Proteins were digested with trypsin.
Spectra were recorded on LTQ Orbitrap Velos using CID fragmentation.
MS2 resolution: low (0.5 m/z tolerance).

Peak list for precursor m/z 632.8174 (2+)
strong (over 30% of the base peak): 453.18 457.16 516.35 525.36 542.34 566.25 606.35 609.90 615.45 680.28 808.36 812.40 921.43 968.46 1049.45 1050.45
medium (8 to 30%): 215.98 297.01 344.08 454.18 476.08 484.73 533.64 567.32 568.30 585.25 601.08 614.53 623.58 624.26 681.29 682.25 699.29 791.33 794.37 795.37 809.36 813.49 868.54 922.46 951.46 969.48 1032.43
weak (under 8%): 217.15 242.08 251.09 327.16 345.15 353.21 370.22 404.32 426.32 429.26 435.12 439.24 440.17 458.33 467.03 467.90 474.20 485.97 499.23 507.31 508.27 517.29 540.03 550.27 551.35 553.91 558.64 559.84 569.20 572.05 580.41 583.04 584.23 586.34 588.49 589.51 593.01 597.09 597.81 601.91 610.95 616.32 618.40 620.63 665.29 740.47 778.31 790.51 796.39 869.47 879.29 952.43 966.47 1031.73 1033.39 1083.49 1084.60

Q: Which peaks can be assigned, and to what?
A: b2 215.98 | y2 297.01 | b3-NH3 327.16 | b3 344.08 | a4 429.26 | y3-H2O 435.12 | b4-H2O 439.24 | y3 453.18 | y3+i 454.18 | b4 457.16 | b4+i 458.33 | b8²⁺ 484.73 | y8²⁺ 525.36 | b9²⁺ 542.34 | y4 566.25 | y4+i 567.32 | b5-NH3 568.30 | b5 585.25 | b5+i 586.34 | precursor-H2O²⁺ 623.58 | y5 680.28 | b6 699.29 | y6-NH3 791.33 | b7-H2O 794.37 | b7-NH3 795.37 | b7-NH3+i 796.39 | y6 808.36 | y6+i 809.36 | b7 812.40 | b7+i 813.49 | y7 921.43 | y7+i 922.46 | b8-NH3 951.46 | b8-NH3+i 952.43 | b8 968.46 | b8+i 969.48 | y8-NH3 1032.43 | y8-NH3+i 1033.39 | y8 1049.45 | y8+i 1050.45 | b9 1083.49 | b9+i 1084.60

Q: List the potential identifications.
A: SQQLQNLRDY (prob. 99%)

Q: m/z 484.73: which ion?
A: Assignment for m/z 484.73: b8²⁺, i.e. the first 8 residues (SQQLQNLR), charge 2+.

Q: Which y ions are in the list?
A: y2, y3, y4, y5, y6, y7 and y8.